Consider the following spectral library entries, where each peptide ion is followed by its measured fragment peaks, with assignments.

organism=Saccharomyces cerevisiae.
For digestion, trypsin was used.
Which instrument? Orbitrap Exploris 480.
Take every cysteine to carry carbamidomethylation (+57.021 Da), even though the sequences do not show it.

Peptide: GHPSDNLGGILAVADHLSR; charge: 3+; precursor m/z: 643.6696
[105.070, 21] [109.927, 10] [110.072, 22] [immonium H]
[119.086, 11] [120.081, 26] [121.101, 13]
[123.081, 11] [129.102, 26] [131.087, 16]
[133.086, 20] [133.101, 14] [136.076, 25]
[138.629, 10] [145.101, 10] [155.267, 10]
[167.092, 36] [a2] [175.118, 13] [y1] [178.061, 40]
[179.106, 12] [195.087, 100] [b2] [201.124, 18] [int. LS]
[223.109, 13] [227.377, 11] [254.520, 12]
[266.656, 10] [399.214, 18] [y7^2] [420.461, 11]
[466.223, 12] [499.248, 14] [500.811, 12]
[512.294, 36] [y4] [627.319, 26] [y5] [698.359, 52] [y6]
[747.423, 14] [754.367, 11] [797.426, 37] [y7]
[831.467, 21] [835.360, 62] [b9] [836.379, 30]
[867.957, 17] [y17^2] [868.464, 95] [y8] [948.451, 43] [b10]
[981.546, 64] [y9] [1208.674, 33] [y12] [1209.656, 30]
Confidence: 0.99

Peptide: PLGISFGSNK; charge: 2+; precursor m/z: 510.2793
[101.071, 2] [102.055, 3] [106.857, 2]
[110.072, 5] [118.791, 2] [120.081, 7] [immonium F]
[129.102, 26] [y1-18] [130.087, 4] [y1-17] [136.076, 7]
[143.119, 4] [int. LG-28] [147.114, 10] [y1] [149.020, 2]
[171.113, 4] [int. LG] [173.092, 2] [175.119, 4]
[183.149, 90] [a2] [201.121, 2] [int. IS] [211.144, 24] [b2]
[211.165, 3] [226.119, 4] [235.109, 2] [int. SF]
[242.191, 2] [243.145, 2] [y2-18] [244.127, 2] [y2-17]
[258.146, 3] [int. GIS] [261.155, 9] [y2] [268.165, 28] [b3]
[281.931, 2] [292.129, 3] [int. SFG] [295.142, 2]
[313.153, 4] [315.129, 2] [326.172, 5]
[344.126, 2] [348.189, 8] [y3] [353.259, 10]
[354.165, 17] [379.160, 2] [int. SFGS] [381.249, 3] [b4]
[387.203, 5] [y4-18] [405.209, 22] [y4] [411.188, 6]
[444.222, 2] [453.729, 3] [466.195, 2]
[466.744, 3] [468.285, 2] [b5] [483.740, 4]
[494.184, 2] [501.263, 4] [531.247, 3]
[552.279, 18] [y5] [621.300, 6] [y6-18] [622.282, 2] [y6-17]
[639.310, 50] [y6] [640.303, 3] [741.376, 2]
[752.397, 8] [y7] [791.407, 7] [y8-18] [792.397, 4] [y8-17]
[809.414, 100] [y8] [824.690, 2] [904.492, 4] [y9-18]
[905.470, 3] [y9-17] [922.499, 43] [y9]
Confidence: 0.99